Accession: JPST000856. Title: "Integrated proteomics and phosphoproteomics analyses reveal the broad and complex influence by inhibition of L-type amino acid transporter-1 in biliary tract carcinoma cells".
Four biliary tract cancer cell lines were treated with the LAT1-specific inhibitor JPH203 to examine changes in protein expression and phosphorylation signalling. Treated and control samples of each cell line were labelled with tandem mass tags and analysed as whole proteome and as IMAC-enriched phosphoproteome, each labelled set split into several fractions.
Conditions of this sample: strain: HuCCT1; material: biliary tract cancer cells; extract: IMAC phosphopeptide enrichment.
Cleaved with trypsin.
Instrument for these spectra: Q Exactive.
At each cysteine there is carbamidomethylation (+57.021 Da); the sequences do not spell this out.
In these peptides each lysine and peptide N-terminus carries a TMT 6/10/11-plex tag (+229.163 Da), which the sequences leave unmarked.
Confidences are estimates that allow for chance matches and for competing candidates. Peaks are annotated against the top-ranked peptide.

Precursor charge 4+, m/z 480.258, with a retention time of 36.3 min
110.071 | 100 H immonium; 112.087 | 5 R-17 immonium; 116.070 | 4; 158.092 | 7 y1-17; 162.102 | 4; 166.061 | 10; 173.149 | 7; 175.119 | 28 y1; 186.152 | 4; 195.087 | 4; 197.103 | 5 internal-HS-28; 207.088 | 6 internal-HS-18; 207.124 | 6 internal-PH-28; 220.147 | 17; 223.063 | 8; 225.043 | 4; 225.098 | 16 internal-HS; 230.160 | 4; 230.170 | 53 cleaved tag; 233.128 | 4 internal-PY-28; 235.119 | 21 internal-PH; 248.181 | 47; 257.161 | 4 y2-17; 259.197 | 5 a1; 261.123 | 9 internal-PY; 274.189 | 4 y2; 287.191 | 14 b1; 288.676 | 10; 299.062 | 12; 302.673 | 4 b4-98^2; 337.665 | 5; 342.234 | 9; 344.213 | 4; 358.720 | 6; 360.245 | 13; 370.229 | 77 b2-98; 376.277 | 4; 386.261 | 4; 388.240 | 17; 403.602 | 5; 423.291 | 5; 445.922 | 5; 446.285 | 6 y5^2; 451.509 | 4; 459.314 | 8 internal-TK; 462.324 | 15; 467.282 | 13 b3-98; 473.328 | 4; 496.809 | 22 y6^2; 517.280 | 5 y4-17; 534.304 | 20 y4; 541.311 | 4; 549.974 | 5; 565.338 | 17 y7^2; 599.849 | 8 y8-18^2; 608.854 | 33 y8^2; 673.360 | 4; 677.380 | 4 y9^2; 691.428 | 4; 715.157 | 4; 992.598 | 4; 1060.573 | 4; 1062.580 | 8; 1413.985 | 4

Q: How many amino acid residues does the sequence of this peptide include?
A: 12 residues long.

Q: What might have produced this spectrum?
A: GT[+79.9663]PHSHTKPYVR
ID confidence: good, 95%

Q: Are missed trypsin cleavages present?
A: It has none.

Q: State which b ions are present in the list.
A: b1.